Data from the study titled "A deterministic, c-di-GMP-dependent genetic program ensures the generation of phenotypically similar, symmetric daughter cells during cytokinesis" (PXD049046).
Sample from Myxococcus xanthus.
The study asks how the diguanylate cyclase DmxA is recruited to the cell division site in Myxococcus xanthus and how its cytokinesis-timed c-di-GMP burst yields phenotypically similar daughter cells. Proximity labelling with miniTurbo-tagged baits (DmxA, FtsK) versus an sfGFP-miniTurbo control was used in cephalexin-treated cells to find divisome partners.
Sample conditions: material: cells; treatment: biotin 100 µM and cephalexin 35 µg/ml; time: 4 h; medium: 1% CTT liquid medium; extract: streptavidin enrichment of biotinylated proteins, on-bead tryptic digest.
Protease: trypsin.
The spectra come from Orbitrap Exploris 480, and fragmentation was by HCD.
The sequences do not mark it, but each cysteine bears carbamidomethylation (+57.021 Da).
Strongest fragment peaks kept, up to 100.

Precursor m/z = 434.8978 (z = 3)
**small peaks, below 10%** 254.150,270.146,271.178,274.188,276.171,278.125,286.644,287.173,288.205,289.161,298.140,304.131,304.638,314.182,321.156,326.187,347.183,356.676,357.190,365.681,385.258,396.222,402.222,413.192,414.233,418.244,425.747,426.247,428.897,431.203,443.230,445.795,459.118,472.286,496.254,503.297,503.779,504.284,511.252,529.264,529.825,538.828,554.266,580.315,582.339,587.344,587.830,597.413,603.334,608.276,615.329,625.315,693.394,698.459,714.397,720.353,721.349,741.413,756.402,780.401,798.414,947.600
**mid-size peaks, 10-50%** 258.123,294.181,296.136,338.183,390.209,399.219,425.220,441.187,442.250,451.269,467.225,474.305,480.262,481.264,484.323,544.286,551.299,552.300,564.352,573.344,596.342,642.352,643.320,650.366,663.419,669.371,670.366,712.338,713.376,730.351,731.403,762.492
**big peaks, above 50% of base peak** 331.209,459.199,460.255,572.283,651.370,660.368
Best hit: HASYLASLEGVR, very high, 99%
Mods: none; Chemical formula: C57H91N17O18; Precursor mass error: -0.9 ppm
Peak identities: 274.188 -> y(2), 331.209 -> y(3), 460.255 -> y(4), 287.173 -> y(5) 2+, 660.368 -> y(6), 731.403 -> y(7), 504.284 -> y(9) 2+, 296.136 -> b(3), 459.199 -> b(4), 572.283 -> b(5), 286.644 -> b(5) 2+, 643.320 -> b(6), 730.351 -> b(7), 365.681 -> b(7) 2+, 314.182 -> y(3)-NH3, 443.230 -> y(4)-NH3, 642.352 -> y(6)-H2O, 414.233 -> y(8)-NH3 2+, 278.125 -> b(3)-H2O, 441.187 -> b(4)-H2O, 554.266 -> b(5)-H2O, 625.315 -> b(6)-H2O, 712.338 -> b(7)-H2O, 356.676 -> b(7)-H2O 2+, 431.203 -> a(4), 544.286 -> a(5), 615.329 -> a(6), 428.897 -> precursor-H2O 3+
Likely co-fragmented peptide: IDEGKVVLLYR, 3+, precursor 435.59. Ions: 338.183 -> y(2), 451.269 -> y(3), 564.352 -> y(4), 663.419 -> y(5), 741.413 -> b(7), 762.492 -> y(6), 947.600 -> y(8)